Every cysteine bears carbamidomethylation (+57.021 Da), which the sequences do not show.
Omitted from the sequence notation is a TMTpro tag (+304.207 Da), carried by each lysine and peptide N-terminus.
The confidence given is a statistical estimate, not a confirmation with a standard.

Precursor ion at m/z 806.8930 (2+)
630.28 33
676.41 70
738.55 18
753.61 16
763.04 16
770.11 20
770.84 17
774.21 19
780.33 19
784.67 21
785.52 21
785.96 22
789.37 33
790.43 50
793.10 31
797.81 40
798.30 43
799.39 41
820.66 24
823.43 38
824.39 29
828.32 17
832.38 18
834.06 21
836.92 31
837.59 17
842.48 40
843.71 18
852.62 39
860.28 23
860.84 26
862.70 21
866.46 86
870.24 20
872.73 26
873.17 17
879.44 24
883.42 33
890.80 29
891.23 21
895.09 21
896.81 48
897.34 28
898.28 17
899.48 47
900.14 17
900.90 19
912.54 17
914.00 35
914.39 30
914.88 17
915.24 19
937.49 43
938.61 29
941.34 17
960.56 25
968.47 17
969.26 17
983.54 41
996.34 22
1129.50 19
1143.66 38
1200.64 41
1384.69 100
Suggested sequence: SQGVFCCGPSPL
Confidence in the match: confident
Mods: only the fixed ones
Calculated monoisotopic mass: 1611.7710 Da
Precursor error: +0.3 ppm
Intensity explained: 28%
Backbone bonds with an ion: 6 of 11
Precursor neutral mass: 1611.771 Da
Peak annotations: 1384.69 (b10) | 676.41 (b4) | 790.43 (y7) | 798.30 (prec-H2O²⁺) | 937.49 (y8) | 983.54 (b6) | 1200.64 (b8) | 1143.66 (b7) | 823.43 (b5) | 630.28 (y6) | 938.61 (y8+i)

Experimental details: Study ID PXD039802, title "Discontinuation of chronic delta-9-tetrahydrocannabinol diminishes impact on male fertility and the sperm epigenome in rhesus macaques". Sample species: Macaca mulatta. Digested with trypsin. For these measurements the instrument was Orbitrap Fusion. Fragment tolerance: 0.5 m/z.